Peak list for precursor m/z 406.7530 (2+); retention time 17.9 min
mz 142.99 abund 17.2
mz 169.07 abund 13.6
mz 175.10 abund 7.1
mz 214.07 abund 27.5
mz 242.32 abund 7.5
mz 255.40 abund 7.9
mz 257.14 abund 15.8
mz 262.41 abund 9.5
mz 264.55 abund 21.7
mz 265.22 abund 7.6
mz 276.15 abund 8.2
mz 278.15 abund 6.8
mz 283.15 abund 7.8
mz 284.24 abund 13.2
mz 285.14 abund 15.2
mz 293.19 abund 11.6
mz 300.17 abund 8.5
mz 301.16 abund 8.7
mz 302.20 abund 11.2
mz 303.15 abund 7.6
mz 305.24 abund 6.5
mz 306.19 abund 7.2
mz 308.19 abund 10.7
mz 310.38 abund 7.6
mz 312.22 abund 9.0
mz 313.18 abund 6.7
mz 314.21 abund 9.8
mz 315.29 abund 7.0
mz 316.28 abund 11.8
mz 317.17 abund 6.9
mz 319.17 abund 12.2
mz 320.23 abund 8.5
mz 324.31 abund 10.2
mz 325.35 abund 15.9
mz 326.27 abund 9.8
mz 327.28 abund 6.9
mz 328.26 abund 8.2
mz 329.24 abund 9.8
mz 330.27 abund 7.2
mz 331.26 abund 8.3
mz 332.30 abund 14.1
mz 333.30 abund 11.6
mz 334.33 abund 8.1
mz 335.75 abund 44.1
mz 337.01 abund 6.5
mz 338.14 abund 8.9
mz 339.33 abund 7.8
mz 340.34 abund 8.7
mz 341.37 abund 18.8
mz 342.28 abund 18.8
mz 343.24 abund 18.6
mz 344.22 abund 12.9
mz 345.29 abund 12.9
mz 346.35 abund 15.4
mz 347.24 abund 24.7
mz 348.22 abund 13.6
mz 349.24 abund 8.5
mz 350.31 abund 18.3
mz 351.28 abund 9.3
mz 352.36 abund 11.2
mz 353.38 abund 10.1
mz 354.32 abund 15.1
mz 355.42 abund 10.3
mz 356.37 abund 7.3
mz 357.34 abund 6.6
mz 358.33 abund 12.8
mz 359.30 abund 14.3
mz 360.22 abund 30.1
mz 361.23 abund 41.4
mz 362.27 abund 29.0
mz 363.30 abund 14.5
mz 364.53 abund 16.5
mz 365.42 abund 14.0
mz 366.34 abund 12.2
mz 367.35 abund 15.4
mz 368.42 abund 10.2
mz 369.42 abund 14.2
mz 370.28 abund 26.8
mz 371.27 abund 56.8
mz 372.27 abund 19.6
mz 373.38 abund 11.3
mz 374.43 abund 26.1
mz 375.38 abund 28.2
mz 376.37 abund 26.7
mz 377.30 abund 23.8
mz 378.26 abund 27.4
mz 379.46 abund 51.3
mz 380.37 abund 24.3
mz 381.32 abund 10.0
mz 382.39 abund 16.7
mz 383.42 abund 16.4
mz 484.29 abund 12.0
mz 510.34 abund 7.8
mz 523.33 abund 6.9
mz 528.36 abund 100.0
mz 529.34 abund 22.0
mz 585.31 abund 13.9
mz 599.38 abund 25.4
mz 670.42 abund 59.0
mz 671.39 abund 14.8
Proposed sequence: AAAAPVGKK (99%)
Molecular formula: C36H65N11O10
Intensity explained: 25%
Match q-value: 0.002
Order not shown by the fragments: P5-V6, G7-K9
Labelled peaks: 332.30 (y3), 528.36 (y5), 599.38 (y6), 670.42 (y7), 335.75 (y7++), 371.27 (y8++), 142.99 (b2), 214.07 (b3), 285.14 (b4), 529.34 (y5 isotope), 671.39 (y7 isotope)

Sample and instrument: The material is from Trypanosoma cruzi Dm28c. The protease used was trypsin. These spectra were measured on LTQ Orbitrap XL ETD. Fragment tolerance: 0.5 m/z.